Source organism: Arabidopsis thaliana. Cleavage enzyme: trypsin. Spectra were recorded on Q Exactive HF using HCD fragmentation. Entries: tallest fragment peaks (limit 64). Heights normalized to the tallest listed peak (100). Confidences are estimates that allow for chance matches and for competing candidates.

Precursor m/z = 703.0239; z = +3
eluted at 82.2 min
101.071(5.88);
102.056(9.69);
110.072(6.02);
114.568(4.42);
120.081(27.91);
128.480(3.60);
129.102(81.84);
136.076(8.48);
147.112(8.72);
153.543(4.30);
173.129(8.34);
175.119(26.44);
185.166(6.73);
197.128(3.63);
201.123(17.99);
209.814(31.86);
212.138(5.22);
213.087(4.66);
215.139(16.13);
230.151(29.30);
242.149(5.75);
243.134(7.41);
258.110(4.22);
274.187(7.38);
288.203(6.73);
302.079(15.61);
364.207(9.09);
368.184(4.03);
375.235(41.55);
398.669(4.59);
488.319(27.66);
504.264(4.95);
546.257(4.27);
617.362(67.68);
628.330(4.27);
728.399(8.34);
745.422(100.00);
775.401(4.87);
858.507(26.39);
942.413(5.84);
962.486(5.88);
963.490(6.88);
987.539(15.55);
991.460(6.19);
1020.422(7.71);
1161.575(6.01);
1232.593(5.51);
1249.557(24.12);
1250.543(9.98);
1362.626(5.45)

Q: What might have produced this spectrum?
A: TKPSVN[Deamidated]FTDEEIQELTVR
Chance of being right: 95%
Not ruled out: nothing close

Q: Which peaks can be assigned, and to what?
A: y1+ = 175.119, y2+ = 274.187, y3+ = 375.235, y4+ = 488.319, y5+ = 617.362, y6+ = 745.422, y7+ = 858.507, y8+ = 987.539, b2+ = 230.151, b6+ = 628.330, b7+ = 775.401, b9+ = 991.460, b11+ = 1249.557, b12+ = 1362.626, y6-NH3+ = 728.399, y6-H2O++ = 364.207, b2-H2O+ = 212.138, internal TV-CO = 173.129, internal LT-H2O = 197.128, internal TV = 201.123, internal LT = 215.139, internal IQ = 242.149, internal EI = 243.134, internal QE = 258.110, internal PSVN[Deamidated]F = 546.257, immonium Q = 101.071, immonium E = 102.056, immonium F = 120.081

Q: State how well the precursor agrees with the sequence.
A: Using the theoretical m/z of 703.0233, one obtains an error of +0.8 ppm.

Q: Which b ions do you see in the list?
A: b2, b6, b7, b9, b11 and b12.

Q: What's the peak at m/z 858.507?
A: m/z 858.507 represents y7+, namely the last 7 residues (IQELTVR), charge 1+.

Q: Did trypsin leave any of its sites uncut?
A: Missed cleavages: none.